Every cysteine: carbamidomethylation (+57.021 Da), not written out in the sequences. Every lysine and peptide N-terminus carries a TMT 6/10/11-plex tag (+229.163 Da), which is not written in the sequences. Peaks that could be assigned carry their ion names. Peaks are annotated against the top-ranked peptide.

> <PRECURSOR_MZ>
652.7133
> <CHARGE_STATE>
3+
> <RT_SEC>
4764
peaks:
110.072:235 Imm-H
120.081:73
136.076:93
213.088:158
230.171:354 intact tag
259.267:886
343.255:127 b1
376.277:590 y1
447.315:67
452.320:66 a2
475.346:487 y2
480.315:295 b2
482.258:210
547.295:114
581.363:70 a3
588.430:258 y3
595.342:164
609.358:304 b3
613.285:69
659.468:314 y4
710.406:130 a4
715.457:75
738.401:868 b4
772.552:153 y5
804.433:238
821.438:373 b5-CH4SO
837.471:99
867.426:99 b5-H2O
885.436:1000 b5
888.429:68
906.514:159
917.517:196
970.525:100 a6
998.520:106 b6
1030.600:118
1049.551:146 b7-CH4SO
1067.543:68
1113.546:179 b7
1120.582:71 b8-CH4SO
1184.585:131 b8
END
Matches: {"IHEEM[Oxidation]IN[Deamidated]ALAIVK": "98%"}
PTMs: oxidation on M5 and deamidation on N7
Theoretical neutral mass: 1955.1167 Da
Bond coverage: 12 of 12
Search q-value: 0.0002
Order not shown by the fragments: none

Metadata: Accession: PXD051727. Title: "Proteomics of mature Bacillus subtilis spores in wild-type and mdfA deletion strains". Organism: Bacillus subtilis PY79. Sample conditions: strain: PY79; material: mature spores; extract: high pH reversed-phase peptide fraction; fraction: 3. Digested with trypsin. Run on Orbitrap Fusion.